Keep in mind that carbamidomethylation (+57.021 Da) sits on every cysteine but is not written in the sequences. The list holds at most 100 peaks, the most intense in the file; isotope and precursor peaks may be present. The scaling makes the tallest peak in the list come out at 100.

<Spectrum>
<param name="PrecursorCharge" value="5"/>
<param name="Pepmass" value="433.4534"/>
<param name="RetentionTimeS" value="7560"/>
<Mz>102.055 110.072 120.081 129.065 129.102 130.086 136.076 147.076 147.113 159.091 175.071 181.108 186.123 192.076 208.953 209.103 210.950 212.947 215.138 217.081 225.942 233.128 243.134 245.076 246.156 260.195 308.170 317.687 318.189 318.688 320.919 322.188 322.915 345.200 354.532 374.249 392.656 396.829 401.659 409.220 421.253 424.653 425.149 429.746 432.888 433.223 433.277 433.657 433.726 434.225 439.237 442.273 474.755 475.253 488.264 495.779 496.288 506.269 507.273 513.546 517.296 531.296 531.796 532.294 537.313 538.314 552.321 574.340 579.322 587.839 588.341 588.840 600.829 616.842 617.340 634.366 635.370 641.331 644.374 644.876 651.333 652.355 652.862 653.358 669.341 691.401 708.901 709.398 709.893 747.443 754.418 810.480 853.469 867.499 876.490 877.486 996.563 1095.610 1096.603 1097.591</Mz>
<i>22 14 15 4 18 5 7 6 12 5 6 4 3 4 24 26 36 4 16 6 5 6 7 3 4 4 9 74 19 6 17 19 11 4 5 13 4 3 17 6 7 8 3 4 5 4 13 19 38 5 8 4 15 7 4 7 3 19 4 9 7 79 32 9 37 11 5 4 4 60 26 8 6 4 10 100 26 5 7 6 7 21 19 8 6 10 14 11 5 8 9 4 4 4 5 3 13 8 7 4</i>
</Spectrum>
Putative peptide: LAHVGEVRAQLLELPYARK
Estimated confidence: 0.99
Modified residues: none; Calculated mass: 2162.2324 Da; Error: -0.8 ppm; Intensity explained: 59%; Cleavages seen: 10 of 18; Protein: Serpin B9 (SERPINB9, P50453)
Fragment assignments:
mz,ion
634.366,y5
531.296,b10(2+)
317.687,y5(2+)
587.839,b11(2+)
537.313,y4
531.796,b10(2+) 13C
209.103,internal AH
588.341,b11(2+) 13C
635.370,y5 13C
102.055,immonium E
322.188,b3
318.189,y5(2+) 13C
129.102,y1-18
215.138,internal LE-28
708.901,b13(2+)
110.072,immonium H
374.249,y3
147.113,y1
709.398,b13(2+) 13C
538.314,y4 13C
617.340,y5-17
532.294,b10(2+) 13C2
308.170,internal AHV
747.443,y6
588.840,b11(2+) 13C2
243.134,internal LE
644.374,b12(2+)
421.253,b4
136.076,immonium Y
318.688,y5(2+) 13C2
644.876,b12(2+) 13C
130.086,y1-17
709.893,b13(2+) 13C2
354.532,b10(3+)
876.490,y7
181.108,internal AH-28
579.322,b11-17(2+)
429.746,y7-18(2+)
488.264,internal PYAR
877.486,y7 13C

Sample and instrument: The sample material stems from Homo sapiens. Conditions of this sample: material: brain; extract: sarkosyl-insoluble fraction; clinical group: Parkinson's disease; method: label-free LC-MS/MS, Q Exactive Plus. The proteins underwent trypsin digestion. Fragmentation technique: HCD.